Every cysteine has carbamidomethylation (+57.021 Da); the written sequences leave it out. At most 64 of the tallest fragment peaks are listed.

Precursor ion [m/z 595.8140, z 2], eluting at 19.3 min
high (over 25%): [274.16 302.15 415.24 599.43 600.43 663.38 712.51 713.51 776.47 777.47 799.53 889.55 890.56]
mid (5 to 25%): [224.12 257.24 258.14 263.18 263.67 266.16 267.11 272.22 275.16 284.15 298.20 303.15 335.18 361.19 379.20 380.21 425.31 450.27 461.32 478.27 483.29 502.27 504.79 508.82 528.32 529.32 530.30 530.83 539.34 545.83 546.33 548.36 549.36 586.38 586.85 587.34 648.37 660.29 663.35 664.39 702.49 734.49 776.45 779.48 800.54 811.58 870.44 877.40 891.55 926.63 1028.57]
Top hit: DWLIDSWKK
Assignment confidence: firm, 99%
Other contenders: none close
Modified residues: none
Elemental formula: C57H83N13O15
Calculated monoisotopic mass: 1189.6132 Da
Explained intensity: 49%
Bond coverage: 5 of 8
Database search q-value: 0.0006
Precursor neutral mass: 1189.613 Da
Ion assignments: 257.24 [y2-H2O], 258.14 [y2-NH3], 274.16 [a2], 284.15 [b2-H2O], 302.15 [b2], 415.24 [b3], 461.32 [y3], 528.32 [b4], 548.36 [y4], 586.85 [precursor-H2O 2+], 663.38 [y5], 664.39 [y5 isotope], 776.47 [y6], 777.47 [y6 isotope], 889.55 [y7], 890.56 [y7 isotope]

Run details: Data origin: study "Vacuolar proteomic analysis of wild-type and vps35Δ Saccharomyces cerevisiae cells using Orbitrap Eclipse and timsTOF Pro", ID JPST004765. The sample was sourced from Saccharomyces cerevisiae. The sample: strain: BY4741; material: isolated vacuoles; genotype: wild type; time: stationary phase. Enzyme used for proteolysis: trypsin. Fragment tolerance: 0.5 m/z.